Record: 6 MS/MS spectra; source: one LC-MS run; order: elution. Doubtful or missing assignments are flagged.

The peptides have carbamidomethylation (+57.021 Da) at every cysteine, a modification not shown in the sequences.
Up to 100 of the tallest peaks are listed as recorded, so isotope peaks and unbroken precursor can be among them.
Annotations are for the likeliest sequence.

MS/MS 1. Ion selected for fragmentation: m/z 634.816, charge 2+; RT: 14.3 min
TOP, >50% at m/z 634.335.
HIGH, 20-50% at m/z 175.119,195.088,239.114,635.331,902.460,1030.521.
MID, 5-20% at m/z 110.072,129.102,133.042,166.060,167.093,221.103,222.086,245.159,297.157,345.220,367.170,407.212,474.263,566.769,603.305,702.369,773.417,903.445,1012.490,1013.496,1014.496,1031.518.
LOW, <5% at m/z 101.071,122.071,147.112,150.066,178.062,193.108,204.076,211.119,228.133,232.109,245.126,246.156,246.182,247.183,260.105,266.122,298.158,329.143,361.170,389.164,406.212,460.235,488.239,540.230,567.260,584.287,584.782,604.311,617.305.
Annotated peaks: a_2 = 101.071, Imm-H = 110.072, y_1 = 175.119, y_2 = 246.156, b_3 = 266.122, b_4 = 367.170, y_4 = 474.263, b_6 = 567.260, y_6 = 702.369, y_7 = 773.417, y_8 = 902.460
Candidate peptides:
1) AGHTEAS(fo)IDLAR [85%]
2) something else [15%]
Residues whose order the peaks leave open: A1-H3, S7-I8, D9-L10

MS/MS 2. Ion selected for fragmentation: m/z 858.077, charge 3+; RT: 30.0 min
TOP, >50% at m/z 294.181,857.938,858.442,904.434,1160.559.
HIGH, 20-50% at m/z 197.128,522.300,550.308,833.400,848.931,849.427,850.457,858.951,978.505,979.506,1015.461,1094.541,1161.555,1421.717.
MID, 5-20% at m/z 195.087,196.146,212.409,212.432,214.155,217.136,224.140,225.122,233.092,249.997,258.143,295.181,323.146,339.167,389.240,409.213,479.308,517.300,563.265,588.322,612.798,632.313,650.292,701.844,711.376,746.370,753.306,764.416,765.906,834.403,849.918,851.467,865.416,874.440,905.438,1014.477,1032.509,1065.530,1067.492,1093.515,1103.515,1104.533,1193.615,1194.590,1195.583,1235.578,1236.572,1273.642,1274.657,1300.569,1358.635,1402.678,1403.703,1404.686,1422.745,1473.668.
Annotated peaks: y_2-H2O = 258.143, y_3 = 389.240, y_4 = 517.300, y_6 = 746.370, y_7 = 833.400, y_7 M+1 = 834.403, y_8 = 904.434, y_8 M+1 = 905.438, y_9-H2O = 1014.477, y_9-NH3 = 1015.461, y_9 = 1032.509, y_11 = 1160.559, y_11 M+1 = 1161.555, y_12 = 1273.642, y_13 = 1404.686
Candidate peptides:
1) IKQ(deam)GHPMDASTMIGAQASNDQLEK as its M+1 isotope [60%]
2) IKQGHPMDASTMIGAQASNDQLEK as its M+2 isotope [25%]
A deamidated peptide is hard to tell from a heavier isotope of the unmodified one.

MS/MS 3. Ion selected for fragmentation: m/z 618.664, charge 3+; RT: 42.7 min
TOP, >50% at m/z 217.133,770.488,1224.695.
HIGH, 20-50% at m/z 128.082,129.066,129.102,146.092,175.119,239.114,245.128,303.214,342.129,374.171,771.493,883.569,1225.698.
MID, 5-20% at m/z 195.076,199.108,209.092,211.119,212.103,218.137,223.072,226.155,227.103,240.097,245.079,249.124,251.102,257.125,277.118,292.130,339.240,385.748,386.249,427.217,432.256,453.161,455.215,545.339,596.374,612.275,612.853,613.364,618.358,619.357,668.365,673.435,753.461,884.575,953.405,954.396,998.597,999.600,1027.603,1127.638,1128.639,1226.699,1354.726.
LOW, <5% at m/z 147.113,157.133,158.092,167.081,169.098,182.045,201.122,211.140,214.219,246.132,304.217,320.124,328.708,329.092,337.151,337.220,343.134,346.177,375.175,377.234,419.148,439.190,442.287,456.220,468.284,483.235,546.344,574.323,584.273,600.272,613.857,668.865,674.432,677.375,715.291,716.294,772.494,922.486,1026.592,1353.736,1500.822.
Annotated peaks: none made
Candidate peptides: unassigned

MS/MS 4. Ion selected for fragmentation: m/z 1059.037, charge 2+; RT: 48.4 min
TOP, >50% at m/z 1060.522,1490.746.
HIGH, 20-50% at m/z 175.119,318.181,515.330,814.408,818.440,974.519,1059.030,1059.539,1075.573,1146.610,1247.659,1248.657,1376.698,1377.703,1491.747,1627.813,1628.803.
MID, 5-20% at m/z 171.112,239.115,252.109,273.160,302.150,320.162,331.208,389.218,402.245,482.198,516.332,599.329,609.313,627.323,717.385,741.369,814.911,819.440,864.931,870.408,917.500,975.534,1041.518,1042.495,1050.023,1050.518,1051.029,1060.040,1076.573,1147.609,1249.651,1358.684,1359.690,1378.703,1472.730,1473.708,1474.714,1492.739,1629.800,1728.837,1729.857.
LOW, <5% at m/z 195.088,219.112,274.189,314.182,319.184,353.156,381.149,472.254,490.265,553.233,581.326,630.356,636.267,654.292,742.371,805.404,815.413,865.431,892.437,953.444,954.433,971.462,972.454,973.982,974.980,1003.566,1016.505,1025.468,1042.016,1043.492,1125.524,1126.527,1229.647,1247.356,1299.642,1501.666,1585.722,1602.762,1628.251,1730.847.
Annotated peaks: none made
Candidate peptides: unidentified

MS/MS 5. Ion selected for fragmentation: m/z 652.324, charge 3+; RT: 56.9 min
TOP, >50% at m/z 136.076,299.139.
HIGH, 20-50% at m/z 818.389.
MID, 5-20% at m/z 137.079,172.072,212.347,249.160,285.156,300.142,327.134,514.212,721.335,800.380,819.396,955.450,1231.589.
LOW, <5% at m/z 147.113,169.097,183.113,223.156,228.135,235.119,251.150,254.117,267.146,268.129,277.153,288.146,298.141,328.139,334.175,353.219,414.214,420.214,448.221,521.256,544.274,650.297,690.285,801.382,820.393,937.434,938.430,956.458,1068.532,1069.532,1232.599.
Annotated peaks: Imm-Y = 136.076, Imm-Y M+1 = 137.079, y_1 = 147.113, int PA = 169.097, int NG = 172.072, int LH-CO = 223.156, int LN = 228.135, int HP = 235.119, int YL-CO = 249.160, int LH = 251.150, int YL = 277.153, int LNG = 285.156, int PAE = 298.141, a_2 = 299.139, a_2 M+1 = 300.142, b_2 = 327.134, b_2 M+1 = 328.139, int GIY = 334.175, int YLH = 414.214, int YLNG = 448.221, int PAETN(deam) = 514.212, y_5 = 521.256, y_6 = 650.297, y_7 = 721.335, y_8-H2O = 800.380, y_8-H2O M+1 = 801.382, y_8 = 818.389, y_8 M+1 = 819.396, y_8 M+2 = 820.393, y_9-H2O = 937.434, y_9-H2O M+1 = 938.430, y_9 = 955.450, y_9 M+1 = 956.458, y_10 = 1068.532, y_10 M+1 = 1069.532, y_11 = 1231.589, y_11 M+1 = 1232.599
Candidate peptides:
1) YYLNGIYLHPAETN(deam)GTK [95%]
Residues whose order the peaks leave open: L3-I6, T13-T16

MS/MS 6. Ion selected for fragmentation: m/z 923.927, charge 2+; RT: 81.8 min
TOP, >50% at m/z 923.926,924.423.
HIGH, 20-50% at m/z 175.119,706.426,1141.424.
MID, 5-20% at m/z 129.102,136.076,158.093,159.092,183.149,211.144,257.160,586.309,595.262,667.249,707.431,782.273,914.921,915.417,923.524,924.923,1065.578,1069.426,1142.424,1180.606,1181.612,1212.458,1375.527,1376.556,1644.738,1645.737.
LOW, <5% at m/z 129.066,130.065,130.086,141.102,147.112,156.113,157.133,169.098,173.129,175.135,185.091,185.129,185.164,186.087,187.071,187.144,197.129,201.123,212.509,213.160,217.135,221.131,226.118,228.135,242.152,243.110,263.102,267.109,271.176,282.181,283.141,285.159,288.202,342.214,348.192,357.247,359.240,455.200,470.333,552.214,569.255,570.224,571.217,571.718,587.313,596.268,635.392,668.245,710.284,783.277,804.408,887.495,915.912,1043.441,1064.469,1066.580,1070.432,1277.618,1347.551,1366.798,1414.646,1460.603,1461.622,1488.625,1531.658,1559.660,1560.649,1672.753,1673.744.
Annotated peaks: b_2 = 129.066, Imm-Y = 136.076, int IA-CO = 157.133, a_3 = 158.093, y_1 = 175.119, int IA = 185.129, b_3 = 186.087, int DA = 187.071, a_4 = 257.160, y_2-NH3 = 271.176, b_4 = 285.159, y_2 = 288.202, y_3-NH3 = 342.214, int AYI = 348.192, y_3 = 359.240, y_5 = 635.392, b_7 = 667.249, y_6 = 706.426, y_6 M+1 = 707.431, b_8 = 782.273, b_8 M+1 = 783.277, prec-H2O²⁺ = 914.921, prec-H2O²⁺ M+1 = 915.417, prec-H2O²⁺ M+2 = 915.912, prec²⁺ = 923.926, prec²⁺ M+1 = 924.423, prec²⁺ M+2 = 924.923, y_9 = 1065.578, y_9 M+1 = 1066.580, b_11 = 1141.424, b_11 M+1 = 1142.424, y_10 = 1180.606, y_10 M+1 = 1181.612, b_12 = 1212.458, b_13 = 1375.527, y_12-NH3 = 1414.646, b_14 = 1488.625, a_15 = 1531.658, b_15 = 1559.660, y_14-NH3 = 1644.738, y_14-NH3 M+1 = 1645.737, b_16 = 1672.753, b_16 M+1 = 1673.744
Candidate peptides:
1) AGGVMNDDMIDAYIALR with a sodium ion in place of a proton (+21.982 Da) (unlocalised) [90%]

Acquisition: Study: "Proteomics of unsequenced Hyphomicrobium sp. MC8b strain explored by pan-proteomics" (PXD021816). The sample comes from Hyphomicrobium sp. MC8b. Conditions of this sample: strain: MC8b; material: cells; medium: mineral minimal medium; time: exponential phase; genome: PRJEB40967. Digestion protease: trypsin. Measured on Q Exactive HF.